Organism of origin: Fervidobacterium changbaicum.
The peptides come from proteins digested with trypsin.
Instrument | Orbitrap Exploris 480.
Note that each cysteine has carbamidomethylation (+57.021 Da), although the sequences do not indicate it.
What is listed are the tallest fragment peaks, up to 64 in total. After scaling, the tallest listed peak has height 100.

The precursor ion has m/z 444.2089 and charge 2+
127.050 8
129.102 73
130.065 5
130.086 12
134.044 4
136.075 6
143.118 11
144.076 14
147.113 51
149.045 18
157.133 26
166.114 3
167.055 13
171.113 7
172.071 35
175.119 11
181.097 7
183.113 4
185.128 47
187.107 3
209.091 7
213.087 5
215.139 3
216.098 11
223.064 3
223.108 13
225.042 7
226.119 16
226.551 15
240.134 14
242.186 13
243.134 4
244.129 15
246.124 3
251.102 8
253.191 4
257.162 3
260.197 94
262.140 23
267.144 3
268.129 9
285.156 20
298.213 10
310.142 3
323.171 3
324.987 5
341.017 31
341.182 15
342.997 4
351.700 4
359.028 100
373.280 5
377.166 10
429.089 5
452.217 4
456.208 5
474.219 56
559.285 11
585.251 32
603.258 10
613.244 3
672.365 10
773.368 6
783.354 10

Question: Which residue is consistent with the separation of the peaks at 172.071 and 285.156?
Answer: The gap equals 113.085 and corresponds to leucine or isoleucine (L/I), which has a residue mass of 113.084.

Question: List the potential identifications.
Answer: NGLEPDKD (confidence 99%)

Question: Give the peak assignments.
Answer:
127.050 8 ?
129.102 73 ?
130.065 5 ?
130.086 12 ?
134.044 4 y1
136.075 6 ?
143.118 11 ?
144.076 14 a2
147.113 51 ?
149.045 18 ?
157.133 26 ?
166.114 3 ?
167.055 13 ?
171.113 7 ?
172.071 35 b2
175.119 11 ?
181.097 7 ?
183.113 4 ?
185.128 47 ?
187.107 3 ?
209.091 7 ?
213.087 5 ?
215.139 3 ?
216.098 11 ?
223.064 3 ?
223.108 13 ?
225.042 7 ?
226.119 16 ?
226.551 15 ?
240.134 14 ?
242.186 13 ?
243.134 4 ?
244.129 15 y2-H2O
246.124 3 ?
251.102 8 ?
253.191 4 ?
257.162 3 a3
260.197 94 ?
262.140 23 y2
267.144 3 b3-H2O
268.129 9 b3-NH3
285.156 20 b3
298.213 10 ?
310.142 3 ?
323.171 3 ?
324.987 5 ?
341.017 31 ?
341.182 15 internal PDK
342.997 4 ?
351.700 4 ?
359.028 100 ?
373.280 5 ?
377.166 10 y3
429.089 5 ?
452.217 4 ?
456.208 5 y4-H2O
474.219 56 y4
559.285 11 ?
585.251 32 y5-H2O
603.258 10 y5
613.244 3 ?
672.365 10 ?
773.368 6 y7
783.354 10 ?

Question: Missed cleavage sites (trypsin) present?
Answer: Number missed: 1, directly after K7.

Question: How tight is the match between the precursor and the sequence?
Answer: Calculated m/z: 444.2089; error: 0.0 ppm.